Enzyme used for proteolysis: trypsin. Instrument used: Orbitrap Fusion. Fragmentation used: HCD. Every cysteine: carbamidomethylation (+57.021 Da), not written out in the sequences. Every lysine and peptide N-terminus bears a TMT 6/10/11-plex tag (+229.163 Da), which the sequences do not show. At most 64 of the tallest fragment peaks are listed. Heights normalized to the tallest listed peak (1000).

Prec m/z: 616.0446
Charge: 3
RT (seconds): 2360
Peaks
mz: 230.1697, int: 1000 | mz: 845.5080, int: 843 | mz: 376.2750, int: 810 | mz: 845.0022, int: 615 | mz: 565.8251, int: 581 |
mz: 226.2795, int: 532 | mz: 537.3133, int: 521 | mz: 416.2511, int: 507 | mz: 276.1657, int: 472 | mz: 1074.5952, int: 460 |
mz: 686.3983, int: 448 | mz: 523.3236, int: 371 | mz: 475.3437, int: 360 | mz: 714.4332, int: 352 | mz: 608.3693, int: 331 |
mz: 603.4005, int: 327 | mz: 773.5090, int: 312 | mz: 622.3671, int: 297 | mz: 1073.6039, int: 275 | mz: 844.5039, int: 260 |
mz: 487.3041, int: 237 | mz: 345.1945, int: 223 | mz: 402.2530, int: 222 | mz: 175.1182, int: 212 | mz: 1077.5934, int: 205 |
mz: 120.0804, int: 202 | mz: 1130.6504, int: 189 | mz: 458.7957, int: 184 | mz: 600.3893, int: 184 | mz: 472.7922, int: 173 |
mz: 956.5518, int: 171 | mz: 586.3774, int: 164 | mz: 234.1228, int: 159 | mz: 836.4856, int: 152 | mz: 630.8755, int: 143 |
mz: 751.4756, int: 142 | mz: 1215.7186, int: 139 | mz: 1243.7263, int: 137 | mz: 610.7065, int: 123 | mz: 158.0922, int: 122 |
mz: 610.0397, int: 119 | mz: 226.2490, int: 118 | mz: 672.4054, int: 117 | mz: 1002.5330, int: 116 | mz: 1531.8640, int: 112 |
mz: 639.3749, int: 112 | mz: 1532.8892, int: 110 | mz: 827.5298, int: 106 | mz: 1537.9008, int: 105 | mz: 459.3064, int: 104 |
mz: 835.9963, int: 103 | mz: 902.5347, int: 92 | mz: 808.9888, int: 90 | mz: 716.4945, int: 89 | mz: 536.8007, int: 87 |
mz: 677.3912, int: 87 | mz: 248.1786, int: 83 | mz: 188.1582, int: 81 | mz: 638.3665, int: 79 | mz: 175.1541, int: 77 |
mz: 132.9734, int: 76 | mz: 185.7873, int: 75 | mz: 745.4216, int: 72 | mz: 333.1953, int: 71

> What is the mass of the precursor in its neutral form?
(m/z − 1.00728) × 3 = 1845.112 Da.

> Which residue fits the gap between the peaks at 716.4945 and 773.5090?
A residue mass of 57.0215, that of glycine (G), matches the observed gap of 57.0145.

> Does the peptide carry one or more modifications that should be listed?
The answer is no.

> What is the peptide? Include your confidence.
DKELEGLQVK
Certainty: 99%

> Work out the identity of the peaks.
mz,ion
230.1697,cleaved tag
345.1945,b1
376.2750,y1
416.2511,b3^2+
472.7922,b4^2+
475.3437,y2
537.3133,b5^2+
565.8251,b6^2+
586.3774,y3-17
600.3893,int KEL
603.4005,y3
610.0397,parent-18^3+
622.3671,b7^2+
677.3912,b8-18^2+
686.3983,b8^2+
716.4945,y4
751.4756,y9^2+
773.5090,y5
902.5347,y6
1130.6504,b6
1243.7263,b7

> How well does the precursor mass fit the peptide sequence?
The calculated m/z equals 616.0466; accordingly, the error equals -3.3 ppm.

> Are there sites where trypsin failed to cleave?
Missed sites: 1, after K2.

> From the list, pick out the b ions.
b1, b3, b4, b5, b6, b7 and b8.